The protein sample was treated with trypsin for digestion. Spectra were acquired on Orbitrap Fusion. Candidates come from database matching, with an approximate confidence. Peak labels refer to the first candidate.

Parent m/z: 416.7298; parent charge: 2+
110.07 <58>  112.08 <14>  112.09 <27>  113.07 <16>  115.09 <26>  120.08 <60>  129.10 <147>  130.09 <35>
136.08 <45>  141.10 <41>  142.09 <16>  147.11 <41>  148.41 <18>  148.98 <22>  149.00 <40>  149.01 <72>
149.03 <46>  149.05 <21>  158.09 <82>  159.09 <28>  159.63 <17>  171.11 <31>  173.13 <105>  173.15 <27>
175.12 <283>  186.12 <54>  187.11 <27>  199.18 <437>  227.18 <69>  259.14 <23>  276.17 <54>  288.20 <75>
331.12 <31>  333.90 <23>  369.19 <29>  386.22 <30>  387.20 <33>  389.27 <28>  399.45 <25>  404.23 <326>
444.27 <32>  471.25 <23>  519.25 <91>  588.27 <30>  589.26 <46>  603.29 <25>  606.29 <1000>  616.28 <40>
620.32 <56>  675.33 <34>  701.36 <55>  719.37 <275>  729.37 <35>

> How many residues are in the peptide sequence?
It contains 7 residues.

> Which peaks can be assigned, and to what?
y1 175.12, y2 276.17, y3 404.23, y4 519.25, y5 606.29, y6 719.37, b2 227.18, y1-NH3 158.09, y2-NH3 259.14, y3-H2O 386.22, y3-NH3 387.20, y5-H2O 588.27, y5-NH3 589.26, y6-H2O 701.36, a2 199.18, R-NH3 immonium 112.09

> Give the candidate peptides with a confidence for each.
LLSDQTR
Certainty: confident, 99%

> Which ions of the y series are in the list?
y1, y2, y3, y4, y5 and y6.

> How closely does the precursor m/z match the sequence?
Theoretical m/z 416.7298; mass error 0.0 ppm.

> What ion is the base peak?
m/z 606.29 represents y5, namely the last 5 residues (SDQTR), charge 1+.